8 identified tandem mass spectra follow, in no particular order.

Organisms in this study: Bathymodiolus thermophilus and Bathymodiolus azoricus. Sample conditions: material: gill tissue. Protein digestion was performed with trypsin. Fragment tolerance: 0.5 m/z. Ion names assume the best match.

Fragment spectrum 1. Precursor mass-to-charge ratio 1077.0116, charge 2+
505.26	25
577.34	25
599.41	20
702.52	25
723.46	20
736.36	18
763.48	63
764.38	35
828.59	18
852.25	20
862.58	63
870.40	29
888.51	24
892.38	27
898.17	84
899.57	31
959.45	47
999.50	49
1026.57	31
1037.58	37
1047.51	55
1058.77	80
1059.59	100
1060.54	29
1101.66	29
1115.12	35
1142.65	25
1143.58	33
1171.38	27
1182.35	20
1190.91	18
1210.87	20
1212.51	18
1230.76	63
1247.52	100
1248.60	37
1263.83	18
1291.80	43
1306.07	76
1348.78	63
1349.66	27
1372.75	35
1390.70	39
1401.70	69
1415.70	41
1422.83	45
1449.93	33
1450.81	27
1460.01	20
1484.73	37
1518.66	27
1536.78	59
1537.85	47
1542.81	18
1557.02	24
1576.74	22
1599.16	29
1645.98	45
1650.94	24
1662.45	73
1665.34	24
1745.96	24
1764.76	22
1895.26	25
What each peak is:
y5: 577.34
b5-H2O: 599.41
y6: 763.48
y6 isotope: 764.38
y7: 862.58
b8-H2O: 888.51
y18²⁺: 1026.57
y10: 1190.91
y11: 1247.52
y11 isotope: 1248.60
a12: 1263.83
b12: 1291.80
y12: 1348.78
y12 isotope: 1349.66
b13-H2O: 1372.75
b13: 1390.70
y13: 1449.93
y13 isotope: 1450.81
y14: 1536.78
y14 isotope: 1537.85
b14: 1576.74
b15-H2O: 1645.98
y16: 1764.76
Match: TWTDISTTGTNIVWSNDNK - 0.99
Molecular formula: C93H141N25O34
Bonds covered: 10 of 18
Observed mass: 2152.009 Da
Order taken from the database: W2-T3, D4-I5, T10-I12, S15-K19

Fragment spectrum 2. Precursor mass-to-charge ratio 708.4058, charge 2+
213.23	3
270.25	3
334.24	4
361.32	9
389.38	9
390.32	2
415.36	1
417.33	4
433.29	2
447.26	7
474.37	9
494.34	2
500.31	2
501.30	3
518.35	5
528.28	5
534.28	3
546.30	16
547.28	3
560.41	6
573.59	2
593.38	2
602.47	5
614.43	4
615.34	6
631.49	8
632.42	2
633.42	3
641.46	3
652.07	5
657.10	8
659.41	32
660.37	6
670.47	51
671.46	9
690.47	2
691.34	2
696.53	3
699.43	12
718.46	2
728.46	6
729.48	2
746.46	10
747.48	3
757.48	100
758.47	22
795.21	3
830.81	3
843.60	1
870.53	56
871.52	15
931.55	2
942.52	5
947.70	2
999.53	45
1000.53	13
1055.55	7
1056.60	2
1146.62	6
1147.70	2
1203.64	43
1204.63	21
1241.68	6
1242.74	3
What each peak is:
b2: 213.23
b3: 270.25
y2: 361.32
a4: 389.38
b4: 417.33
y3: 474.37
y8²⁺: 500.31
a5: 518.35
b5-H2O: 528.28
b5: 546.30
b5 isotope: 547.28
y10²⁺: 602.47
a6: 631.49
b6-H2O: 641.46
y11²⁺: 652.07
b6: 659.41
b6 isotope: 660.37
y5: 670.47
y5 isotope: 671.46
p-H2O²⁺: 699.43
a7: 718.46
b7-H2O: 728.46
b7-H2O isotope: 729.48
b7: 746.46
b7 isotope: 747.48
y6: 757.48
y6 isotope: 758.47
y7: 870.53
y7 isotope: 871.52
b9: 942.52
y8: 999.53
y8 isotope: 1000.53
b10: 1055.55
b10 isotope: 1056.60
y9: 1146.62
y9 isotope: 1147.70
y10: 1203.64
y10 isotope: 1204.63
b11: 1241.68
b11 isotope: 1242.74
Match: LVGFEISPVLWR - 0.99
Molecular formula: C69H106N16O16
Bonds covered: 10 of 11
Observed mass: 1414.797 Da
Order taken from the database: P8-V9

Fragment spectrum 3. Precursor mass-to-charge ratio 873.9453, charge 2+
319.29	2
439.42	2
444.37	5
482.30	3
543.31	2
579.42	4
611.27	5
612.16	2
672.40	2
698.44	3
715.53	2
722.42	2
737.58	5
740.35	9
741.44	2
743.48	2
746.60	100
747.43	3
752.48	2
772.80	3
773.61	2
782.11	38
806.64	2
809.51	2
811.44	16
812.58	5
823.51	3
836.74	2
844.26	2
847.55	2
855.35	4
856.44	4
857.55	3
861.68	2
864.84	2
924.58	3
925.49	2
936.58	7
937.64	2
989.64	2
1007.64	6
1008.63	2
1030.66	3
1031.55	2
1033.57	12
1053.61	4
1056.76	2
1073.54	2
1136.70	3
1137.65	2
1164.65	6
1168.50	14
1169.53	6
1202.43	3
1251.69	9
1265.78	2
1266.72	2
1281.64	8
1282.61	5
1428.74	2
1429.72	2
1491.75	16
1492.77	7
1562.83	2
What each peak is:
y4: 482.30
b6: 579.42
y5: 611.27
y5 isotope: 612.16
y6: 740.35
y6 isotope: 741.44
y13²⁺: 746.60
y14²⁺: 782.11
y7: 811.44
y7 isotope: 812.58
b8: 823.51
y8: 924.58
y8 isotope: 925.49
b9: 936.58
b9 isotope: 937.64
b10-H2O: 989.64
b10: 1007.64
b10 isotope: 1008.63
y9: 1053.61
b11: 1136.70
b11 isotope: 1137.65
y10: 1168.50
y10 isotope: 1169.53
b12: 1265.78
b12 isotope: 1266.72
y11: 1281.64
y11 isotope: 1282.61
b13: 1428.74
b13 isotope: 1429.72
y13: 1491.75
y13 isotope: 1492.77
Match: ALAPILDEIAEEYDGK - 0.99
Molecular formula: C78H123N17O28
Bonds covered: 11 of 15
Observed mass: 1745.876 Da
Order taken from the database: A1-L2, P4-I5, D14-K16

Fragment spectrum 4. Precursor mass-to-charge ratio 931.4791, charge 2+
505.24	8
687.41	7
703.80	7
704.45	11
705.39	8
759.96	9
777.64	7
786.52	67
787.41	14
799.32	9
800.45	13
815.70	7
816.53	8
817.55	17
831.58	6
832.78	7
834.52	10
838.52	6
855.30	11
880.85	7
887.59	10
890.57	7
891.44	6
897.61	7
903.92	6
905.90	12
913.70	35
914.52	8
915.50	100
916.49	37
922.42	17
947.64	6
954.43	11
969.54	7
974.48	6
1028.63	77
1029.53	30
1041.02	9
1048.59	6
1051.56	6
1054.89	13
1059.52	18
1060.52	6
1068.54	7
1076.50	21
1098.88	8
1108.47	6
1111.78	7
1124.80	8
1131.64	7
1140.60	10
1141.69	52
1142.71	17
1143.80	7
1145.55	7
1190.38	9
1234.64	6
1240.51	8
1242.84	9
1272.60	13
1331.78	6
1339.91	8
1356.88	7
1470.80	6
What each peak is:
y5: 505.24
b6-NH3: 704.45
y8: 786.52
y8 isotope: 787.41
b7-H2O: 816.53
b7-NH3: 817.55
b7: 834.52
y9-H2O: 897.61
y9: 915.50
y9 isotope: 916.49
p-H2O²⁺: 922.42
b8: 947.64
y10: 1028.63
y10 isotope: 1029.53
a9: 1048.59
b9-NH3: 1059.52
b9-NH3 isotope: 1060.52
b9: 1076.50
y11: 1141.69
y11 isotope: 1142.71
a10: 1145.55
y12: 1242.84
y13: 1356.88
y14: 1470.80
Match: YEVNNTLIEPLAAAGMR - 0.99
Molecular formula: C81H132N22O26S
Bonds covered: 8 of 16
Observed mass: 1860.944 Da
Order taken from the database: Y1-V3, P10-A12, A13-R17

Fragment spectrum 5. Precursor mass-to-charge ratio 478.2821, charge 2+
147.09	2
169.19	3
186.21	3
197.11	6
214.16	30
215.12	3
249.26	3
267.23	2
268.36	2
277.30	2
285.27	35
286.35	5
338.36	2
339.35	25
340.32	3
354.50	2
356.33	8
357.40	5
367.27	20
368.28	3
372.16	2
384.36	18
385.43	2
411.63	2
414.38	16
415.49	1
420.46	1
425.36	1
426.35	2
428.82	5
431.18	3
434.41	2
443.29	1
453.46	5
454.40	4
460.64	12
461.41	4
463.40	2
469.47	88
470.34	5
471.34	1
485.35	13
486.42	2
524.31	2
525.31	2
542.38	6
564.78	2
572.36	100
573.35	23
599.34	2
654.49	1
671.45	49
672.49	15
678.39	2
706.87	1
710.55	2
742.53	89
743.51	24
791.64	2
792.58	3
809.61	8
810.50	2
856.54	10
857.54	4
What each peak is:
a2: 186.21
b2-NH3: 197.11
b2: 214.16
b3: 285.27
y3-H2O: 339.35
a4: 356.33
b4-NH3: 367.27
b4-NH3 isotope: 368.28
b4: 384.36
b4 isotope: 385.43
y4: 414.38
y4 isotope: 415.49
y9²⁺: 428.82
b5-H2O: 453.46
p-H2O²⁺: 469.47
y5: 485.35
y5 isotope: 486.42
b6-H2O: 524.31
b6: 542.38
y6: 572.36
y6 isotope: 573.35
y7: 671.45
y7 isotope: 672.49
b8-H2O: 678.39
y8: 742.53
y8 isotope: 743.51
b9-H2O: 791.64
b9-NH3: 792.58
b9: 809.61
b9 isotope: 810.50
y9: 856.54
y9 isotope: 857.54
Match: VNAVSAGPIK - 0.99
Molecular formula: C42H74N12O13
Bonds covered: 7 of 9
Observed mass: 954.550 Da
Order taken from the database: G7-I9

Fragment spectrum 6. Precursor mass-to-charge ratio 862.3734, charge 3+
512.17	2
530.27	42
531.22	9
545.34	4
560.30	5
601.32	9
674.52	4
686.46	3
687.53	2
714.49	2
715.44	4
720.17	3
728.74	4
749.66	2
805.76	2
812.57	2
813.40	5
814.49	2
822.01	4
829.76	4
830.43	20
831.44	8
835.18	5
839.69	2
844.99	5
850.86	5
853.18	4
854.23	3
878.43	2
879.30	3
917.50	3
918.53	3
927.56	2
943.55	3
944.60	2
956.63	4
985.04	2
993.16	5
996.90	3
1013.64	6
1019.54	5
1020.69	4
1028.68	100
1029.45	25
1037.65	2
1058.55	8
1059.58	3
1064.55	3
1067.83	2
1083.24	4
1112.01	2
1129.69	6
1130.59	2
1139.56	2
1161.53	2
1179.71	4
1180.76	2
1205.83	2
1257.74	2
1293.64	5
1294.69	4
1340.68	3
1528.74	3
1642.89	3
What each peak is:
y4: 530.27
y4 isotope: 531.22
b5: 560.30
y5: 601.32
b6: 674.52
y6: 715.44
b15²⁺: 822.01
y7: 830.43
y7 isotope: 831.44
y14²⁺: 835.18
b16²⁺: 878.43
b9: 917.50
y8: 943.55
y17²⁺: 956.63
b18²⁺: 993.16
y18²⁺: 1013.64
b19²⁺: 1028.68
y9: 1058.55
y9 isotope: 1059.58
b10: 1064.55
y10: 1129.69
y10 isotope: 1130.59
b12: 1293.64
b12 isotope: 1294.69
Match: VM(ox)AEINGGEFNDYADIDNAPEER - 0.99
Molecular formula: C108H161N29O43S
Bonds covered: 12 of 22
Observed mass: 2584.098 Da
Order taken from the database: V1-I5, G7-E9, N11-D12, P20-R23

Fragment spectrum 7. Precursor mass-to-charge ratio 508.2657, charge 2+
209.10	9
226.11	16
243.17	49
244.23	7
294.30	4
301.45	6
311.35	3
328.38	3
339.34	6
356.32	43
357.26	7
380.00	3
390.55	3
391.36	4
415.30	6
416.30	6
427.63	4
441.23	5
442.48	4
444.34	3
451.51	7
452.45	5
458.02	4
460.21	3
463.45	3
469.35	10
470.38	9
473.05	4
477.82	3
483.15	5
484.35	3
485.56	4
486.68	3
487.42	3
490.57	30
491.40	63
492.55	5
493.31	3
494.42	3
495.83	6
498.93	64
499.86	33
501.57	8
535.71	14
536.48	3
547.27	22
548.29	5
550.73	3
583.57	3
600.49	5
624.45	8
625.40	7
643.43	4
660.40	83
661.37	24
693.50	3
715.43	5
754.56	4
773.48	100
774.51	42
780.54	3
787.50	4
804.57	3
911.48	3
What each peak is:
y4²⁺: 209.10
b2-NH3: 226.11
b2: 243.17
y2: 244.23
b3: 356.32
b3 isotope: 357.26
b4: 469.35
p-H2O²⁺: 498.93
y5: 547.27
y5 isotope: 548.29
b5: 600.49
y6-NH3: 643.43
y6: 660.40
y6 isotope: 661.37
b6: 715.43
y7: 773.48
y7 isotope: 774.51
Match: NQIIMDGPK - 0.99
Molecular formula: C43H74N12O14S
Bonds covered: 6 of 8
Observed mass: 1014.517 Da
Order taken from the database: N1-Q2, P8-K9

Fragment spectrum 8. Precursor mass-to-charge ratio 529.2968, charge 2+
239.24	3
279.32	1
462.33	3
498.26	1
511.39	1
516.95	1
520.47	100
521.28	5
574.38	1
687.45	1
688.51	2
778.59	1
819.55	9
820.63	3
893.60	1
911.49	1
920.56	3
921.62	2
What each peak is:
b2: 239.24
y4: 462.33
p-H2O²⁺: 520.47
y7: 819.55
y7 isotope: 820.63
y8: 920.56
y8 isotope: 921.62
Match: HTMLLPAFK - 0.99
Molecular formula: C50H80N12O11S
Bonds covered: 3 of 8
Observed mass: 1056.579 Da
Order taken from the database: M3-L5, P6-K9